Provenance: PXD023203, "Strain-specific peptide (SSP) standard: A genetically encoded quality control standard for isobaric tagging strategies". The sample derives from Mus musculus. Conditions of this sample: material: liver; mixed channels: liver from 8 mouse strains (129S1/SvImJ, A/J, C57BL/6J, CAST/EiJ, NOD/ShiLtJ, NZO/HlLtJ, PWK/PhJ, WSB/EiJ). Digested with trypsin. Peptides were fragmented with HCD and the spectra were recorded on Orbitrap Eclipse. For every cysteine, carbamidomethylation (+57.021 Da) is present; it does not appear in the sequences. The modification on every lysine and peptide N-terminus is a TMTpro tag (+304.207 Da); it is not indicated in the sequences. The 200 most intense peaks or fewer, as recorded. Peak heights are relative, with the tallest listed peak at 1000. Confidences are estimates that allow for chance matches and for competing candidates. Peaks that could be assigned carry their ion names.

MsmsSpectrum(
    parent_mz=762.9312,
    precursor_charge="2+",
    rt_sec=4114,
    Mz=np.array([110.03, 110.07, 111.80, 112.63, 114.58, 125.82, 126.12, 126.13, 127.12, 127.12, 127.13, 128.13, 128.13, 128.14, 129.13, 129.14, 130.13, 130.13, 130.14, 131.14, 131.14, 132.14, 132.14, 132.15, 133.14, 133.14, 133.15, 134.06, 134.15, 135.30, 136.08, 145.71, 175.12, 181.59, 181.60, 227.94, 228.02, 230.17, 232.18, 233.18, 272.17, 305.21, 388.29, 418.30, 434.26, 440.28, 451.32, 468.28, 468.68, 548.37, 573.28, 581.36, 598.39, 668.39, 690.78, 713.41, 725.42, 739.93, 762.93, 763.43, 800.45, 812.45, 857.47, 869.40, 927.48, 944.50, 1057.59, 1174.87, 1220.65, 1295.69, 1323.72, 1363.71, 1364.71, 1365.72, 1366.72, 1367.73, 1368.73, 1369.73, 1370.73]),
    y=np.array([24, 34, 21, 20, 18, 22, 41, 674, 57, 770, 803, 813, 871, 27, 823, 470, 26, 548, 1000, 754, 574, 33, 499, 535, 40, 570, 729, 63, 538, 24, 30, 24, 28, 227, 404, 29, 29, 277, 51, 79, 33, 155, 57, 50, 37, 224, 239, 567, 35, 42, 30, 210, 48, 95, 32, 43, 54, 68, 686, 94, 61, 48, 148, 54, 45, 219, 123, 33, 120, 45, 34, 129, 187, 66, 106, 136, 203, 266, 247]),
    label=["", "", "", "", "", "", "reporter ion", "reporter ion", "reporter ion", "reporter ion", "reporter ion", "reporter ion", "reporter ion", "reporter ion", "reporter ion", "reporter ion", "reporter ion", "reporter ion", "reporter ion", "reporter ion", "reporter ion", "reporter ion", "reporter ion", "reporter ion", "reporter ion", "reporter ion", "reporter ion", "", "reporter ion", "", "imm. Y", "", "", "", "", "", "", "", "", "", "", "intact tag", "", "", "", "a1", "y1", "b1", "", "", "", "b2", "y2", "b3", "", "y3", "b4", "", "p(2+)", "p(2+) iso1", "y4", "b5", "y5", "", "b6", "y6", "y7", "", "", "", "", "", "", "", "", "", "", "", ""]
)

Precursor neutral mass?
1523.848 Da = 2 × (m/z − 1.00728).

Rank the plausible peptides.
- YISGSS(fo)FK (0.90)

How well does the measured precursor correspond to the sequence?
Against the calculated m/z of 762.9313, the error is -0.2 ppm.

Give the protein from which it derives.
Estradiol 17 beta-dehydrogenase 5 (Akr1c6, P70694), residues 305 to 312.